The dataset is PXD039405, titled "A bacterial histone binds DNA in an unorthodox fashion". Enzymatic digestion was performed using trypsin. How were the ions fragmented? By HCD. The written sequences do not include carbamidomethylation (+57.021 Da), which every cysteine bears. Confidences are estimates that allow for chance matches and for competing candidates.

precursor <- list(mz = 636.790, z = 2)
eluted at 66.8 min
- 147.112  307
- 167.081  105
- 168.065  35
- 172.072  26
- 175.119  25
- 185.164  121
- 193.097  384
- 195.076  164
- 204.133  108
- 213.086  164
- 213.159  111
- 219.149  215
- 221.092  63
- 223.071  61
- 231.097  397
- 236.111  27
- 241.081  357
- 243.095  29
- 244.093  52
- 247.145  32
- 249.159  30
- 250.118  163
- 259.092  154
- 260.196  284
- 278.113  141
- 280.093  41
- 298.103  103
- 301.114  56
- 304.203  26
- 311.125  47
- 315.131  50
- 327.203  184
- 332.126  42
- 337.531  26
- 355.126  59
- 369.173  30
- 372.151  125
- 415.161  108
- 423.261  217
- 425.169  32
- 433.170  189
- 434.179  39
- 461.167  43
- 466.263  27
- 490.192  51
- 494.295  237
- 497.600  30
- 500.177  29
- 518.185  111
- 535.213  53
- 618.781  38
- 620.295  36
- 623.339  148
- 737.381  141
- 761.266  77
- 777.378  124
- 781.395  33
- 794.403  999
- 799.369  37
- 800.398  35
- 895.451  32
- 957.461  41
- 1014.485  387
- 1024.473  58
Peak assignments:
147.112 y(1)
172.072 GN internal
193.097 GY-28 internal
221.092 GY internal
231.097 a(2)
241.081 b(2)-18
244.093 NE internal
259.092 b(2)
260.196 y(2)
278.113 GYG internal
298.103 b(3)-18
301.114 GNE internal
315.131 NEA internal
372.151 GNEA internal
423.261 y(3)
461.167 b(4)-18
494.295 y(4)
518.185 b(5)-18
623.339 y(5)
737.381 y(6)
761.266 b(7)-18
777.378 y(7)-17
794.403 y(7)
957.461 y(8)
1014.485 y(9)
Best candidate: EEGYGNEAYLK
Confidence: firm
Monoisotopic mass: 1271.5670 Da | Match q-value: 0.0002 | Protein's organism: Bdellovibrio bacteriovorus | Precursor neutral mass: 1271.565 Da | Residues whose order the peaks leave open: none